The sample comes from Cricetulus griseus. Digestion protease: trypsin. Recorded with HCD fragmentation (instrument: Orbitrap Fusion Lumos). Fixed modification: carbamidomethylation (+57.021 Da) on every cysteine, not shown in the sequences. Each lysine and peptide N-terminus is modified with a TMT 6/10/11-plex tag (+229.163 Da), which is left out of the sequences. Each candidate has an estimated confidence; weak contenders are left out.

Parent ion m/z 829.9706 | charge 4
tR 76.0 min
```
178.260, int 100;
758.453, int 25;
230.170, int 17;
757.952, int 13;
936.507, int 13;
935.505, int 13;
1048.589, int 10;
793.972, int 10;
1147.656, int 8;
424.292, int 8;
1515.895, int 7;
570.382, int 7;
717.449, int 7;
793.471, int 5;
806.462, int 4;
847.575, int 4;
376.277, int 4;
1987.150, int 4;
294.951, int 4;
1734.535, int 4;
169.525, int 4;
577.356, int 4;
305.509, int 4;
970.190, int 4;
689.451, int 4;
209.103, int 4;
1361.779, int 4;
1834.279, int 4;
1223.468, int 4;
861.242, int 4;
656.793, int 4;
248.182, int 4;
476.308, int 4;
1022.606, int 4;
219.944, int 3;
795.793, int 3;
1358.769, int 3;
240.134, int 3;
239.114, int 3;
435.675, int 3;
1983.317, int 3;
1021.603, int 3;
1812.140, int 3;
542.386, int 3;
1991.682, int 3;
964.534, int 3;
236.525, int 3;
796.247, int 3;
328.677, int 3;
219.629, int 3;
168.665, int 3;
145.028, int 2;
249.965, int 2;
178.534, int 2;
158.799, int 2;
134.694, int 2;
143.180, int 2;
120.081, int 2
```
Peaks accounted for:
- 376.28: y1 +K
- 847.58: y4 +KGG
- 424.29: y4^2
- 757.95: y11^2
- 793.47: y12^2 +A
- 476.31: b2 +VF
- 577.36: b3 +T
- 806.46: b5 +TQ
- 935.51: b6 +E
- 1048.59: b7 +L
- 1147.66: b8 +V
- 240.13: int APA
- 120.08: imm. F
- 230.17: cleaved tag
- 936.51: b6 iso1
Possible peptides:
  VFTTQELVQAFTHAPAALEADKGGK - 0.90
Formula: C142[13C]12H245N34[15N]3O43; Error: +2.9 ppm; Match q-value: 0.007; Species: Cricetulus griseus; Residues whose order the peaks leave open: V1-F2, T4-Q5, Q9-H13, P15-D21, K22-G24